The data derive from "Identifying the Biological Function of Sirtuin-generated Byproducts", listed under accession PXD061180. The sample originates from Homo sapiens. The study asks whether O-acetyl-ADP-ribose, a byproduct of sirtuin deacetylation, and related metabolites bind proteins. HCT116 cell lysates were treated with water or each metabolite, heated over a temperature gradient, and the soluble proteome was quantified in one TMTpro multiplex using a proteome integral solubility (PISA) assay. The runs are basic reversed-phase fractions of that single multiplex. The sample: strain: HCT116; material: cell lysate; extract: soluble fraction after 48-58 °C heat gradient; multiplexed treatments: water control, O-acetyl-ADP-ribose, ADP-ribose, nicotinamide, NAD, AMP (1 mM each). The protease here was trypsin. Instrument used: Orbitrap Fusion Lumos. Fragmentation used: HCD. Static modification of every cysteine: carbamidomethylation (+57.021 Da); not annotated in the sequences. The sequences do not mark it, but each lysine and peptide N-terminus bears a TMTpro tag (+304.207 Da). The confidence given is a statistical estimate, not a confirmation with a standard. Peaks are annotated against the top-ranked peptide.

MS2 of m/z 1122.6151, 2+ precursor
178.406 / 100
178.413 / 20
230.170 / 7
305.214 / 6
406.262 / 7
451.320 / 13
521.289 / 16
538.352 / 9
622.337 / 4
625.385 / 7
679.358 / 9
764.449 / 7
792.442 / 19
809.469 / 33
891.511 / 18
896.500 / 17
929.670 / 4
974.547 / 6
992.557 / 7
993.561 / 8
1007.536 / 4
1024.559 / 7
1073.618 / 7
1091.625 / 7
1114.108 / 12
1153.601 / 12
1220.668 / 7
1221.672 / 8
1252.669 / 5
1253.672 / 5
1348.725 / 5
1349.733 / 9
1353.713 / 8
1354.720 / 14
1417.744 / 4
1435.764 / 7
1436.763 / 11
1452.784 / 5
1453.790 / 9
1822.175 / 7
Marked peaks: 451.320 (y1 +K); 538.352 (y2 +S); 625.385 (y3 +S); 809.469 (y5 +PS); 896.500 (y6 +S); 1024.559 (y7 +Q); 1153.601 (y8 +E); 1252.669 (y9 +V); 1353.713 (y10 +T); 1452.784 (y11 +V); 406.262 (b1 +T); 521.289 (b2 +D); 622.337 (b3 +T); 679.358 (b4 +G); 792.442 (b5 +I); 891.511 (b6 +V); 992.557 (b7 +T); 1091.625 (b8 +V); 1220.668 (b9 +E); 1348.725 (b10 +Q); 1435.764 (b11 +S); 1007.536 (y7-17); 974.547 (b7-18); 1073.618 (b8-18); 1417.744 (b11-18); 764.449 (a5); 1114.108 (precursor-17^2+); 305.214 (whole tag); 993.561 (b7 iso1); 1221.672 (b9 iso1); 1253.672 (y9 iso1); 1354.720 (y10 iso1); 1436.763 (b11 iso1)
Match: TDTGIVTVEQSPSSSK [very high]
Chemical formula: C83[13C]14H164N20[15N]4O35
Calculated monoisotopic mass: 2243.2142 Da
Intensity explained: 67%
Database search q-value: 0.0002
Protein match: Biorientation of chromosomes in cell division protein 1-like 1 (BOD1L1, Q8NFC6)
Location: 2895-2910
Species: Homo sapiens
Observed mass: 2243.216 Da